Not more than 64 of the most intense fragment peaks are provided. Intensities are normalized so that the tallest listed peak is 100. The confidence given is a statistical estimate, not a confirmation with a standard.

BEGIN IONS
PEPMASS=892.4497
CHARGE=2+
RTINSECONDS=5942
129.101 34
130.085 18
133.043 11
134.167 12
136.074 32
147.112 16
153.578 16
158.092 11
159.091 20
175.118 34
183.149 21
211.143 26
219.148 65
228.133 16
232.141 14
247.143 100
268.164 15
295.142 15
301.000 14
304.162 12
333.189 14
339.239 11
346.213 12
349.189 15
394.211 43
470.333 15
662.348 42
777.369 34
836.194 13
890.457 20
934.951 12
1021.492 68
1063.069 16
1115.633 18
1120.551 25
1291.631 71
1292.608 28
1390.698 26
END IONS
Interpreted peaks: 158.092 is y1-NH3, 175.118 is y1, 219.148 is a2, 247.143 is b2, 295.142 is FF internal, 333.189 is y3, 394.211 is b3, 662.348 is y6, 777.369 is y7, 890.457 is y8, 1021.492 is y9, 1120.551 is y10, 1291.631 is y12, 1390.698 is y13
Putative peptide: VFFVGNVMIDSLEASR [very strong]
Mods: none | Chemical formula: C80H126N20O24S | Precursor mass error: -7.1 ppm | Share of listed intensity explained: 58% | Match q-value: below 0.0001 | From protein: UDP-N-acetylglucosamine 2-epimerase-like protein (NITMOv2_3399, A0A0K2GFR0) | Species: Nitrospira moscoviensis | Observed mass: 1782.885 Da

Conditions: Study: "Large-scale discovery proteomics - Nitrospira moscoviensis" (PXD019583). The analysed material came from Nitrospira moscoviensis. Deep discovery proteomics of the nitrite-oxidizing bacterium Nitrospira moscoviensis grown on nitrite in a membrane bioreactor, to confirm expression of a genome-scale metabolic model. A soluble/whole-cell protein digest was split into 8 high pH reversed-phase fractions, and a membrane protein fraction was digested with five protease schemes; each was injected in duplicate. Protease used: trypsin. Mass spectrometer: Q Exactive.